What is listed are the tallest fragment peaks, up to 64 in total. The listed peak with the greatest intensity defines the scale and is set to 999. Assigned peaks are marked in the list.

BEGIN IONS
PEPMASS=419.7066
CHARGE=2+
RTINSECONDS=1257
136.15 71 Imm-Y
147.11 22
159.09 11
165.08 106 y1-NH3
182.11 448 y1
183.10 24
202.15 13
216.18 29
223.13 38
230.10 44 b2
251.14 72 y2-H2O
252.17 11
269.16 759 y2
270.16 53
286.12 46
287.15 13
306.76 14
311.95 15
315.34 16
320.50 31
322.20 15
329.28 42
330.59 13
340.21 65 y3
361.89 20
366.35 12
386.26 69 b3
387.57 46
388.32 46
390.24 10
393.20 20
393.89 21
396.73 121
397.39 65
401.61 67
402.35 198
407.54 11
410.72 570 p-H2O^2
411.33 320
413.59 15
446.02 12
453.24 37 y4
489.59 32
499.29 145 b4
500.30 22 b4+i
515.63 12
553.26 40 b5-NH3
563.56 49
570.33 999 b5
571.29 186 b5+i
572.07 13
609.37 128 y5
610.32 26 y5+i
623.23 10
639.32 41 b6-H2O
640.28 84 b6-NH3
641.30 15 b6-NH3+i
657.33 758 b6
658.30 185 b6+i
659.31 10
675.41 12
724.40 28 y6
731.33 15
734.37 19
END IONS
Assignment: NDRLASY
Est. probability: 99%
Precursor error: +0.7 ppm | Explained intensity: 76% | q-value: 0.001 | Precursor neutral mass: 837.399 Da | Residues the ladder does not order: none

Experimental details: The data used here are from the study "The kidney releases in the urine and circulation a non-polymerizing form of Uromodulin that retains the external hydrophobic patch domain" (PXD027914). Biological source: Homo sapiens. Sample details: method: Orbitrap Fusion Lumos, chymotrypsin digest, CID. Protein digestion was performed with chymotrypsin. Method used for fragmentation: CID. Low-resolution MS/MS; allow 0.5 m/z on fragment masses.